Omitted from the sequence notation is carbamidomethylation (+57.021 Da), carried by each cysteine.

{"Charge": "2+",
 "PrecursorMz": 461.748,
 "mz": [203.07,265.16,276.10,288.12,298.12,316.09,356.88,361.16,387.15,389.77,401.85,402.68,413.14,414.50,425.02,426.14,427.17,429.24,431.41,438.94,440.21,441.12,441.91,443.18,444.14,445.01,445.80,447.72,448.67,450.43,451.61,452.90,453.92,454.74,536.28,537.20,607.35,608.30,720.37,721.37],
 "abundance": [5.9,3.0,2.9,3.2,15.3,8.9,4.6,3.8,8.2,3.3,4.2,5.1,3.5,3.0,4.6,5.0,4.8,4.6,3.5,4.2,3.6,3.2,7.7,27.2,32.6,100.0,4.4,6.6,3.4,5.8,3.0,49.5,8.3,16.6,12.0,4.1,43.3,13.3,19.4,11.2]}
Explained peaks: 276.10 -> y2, 536.28 -> y4, 607.35 -> y5, 720.37 -> y6, 203.07 -> b2, 316.09 -> b3, 387.15 -> b4, 298.12 -> b3-H2O, 288.12 -> a3, 452.90 -> p-H2O^2, 537.20 -> y4 iso1, 608.30 -> y5 iso1, 721.37 -> y6 iso1
Putative IDs:
1. DSIAFLEK (0.95)
Theoretical neutral mass: 921.4807 Da; Share of listed intensity explained: 41%; Backbone bonds with an ion: 4 of 7; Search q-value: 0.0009; Organism: Ceratopteris richardii; Residues the ladder does not order: D1-S2, F5-L6, E7-K8

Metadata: Sample: Ceratopteris richardii. Conditions of this sample: run type: fraction series; material: frond extract; extract: native extract, size exclusion chromatography. Digestion: trypsin. The data come from Orbitrap Fusion. Fragment masses are of low resolution, good to about 0.5 m/z.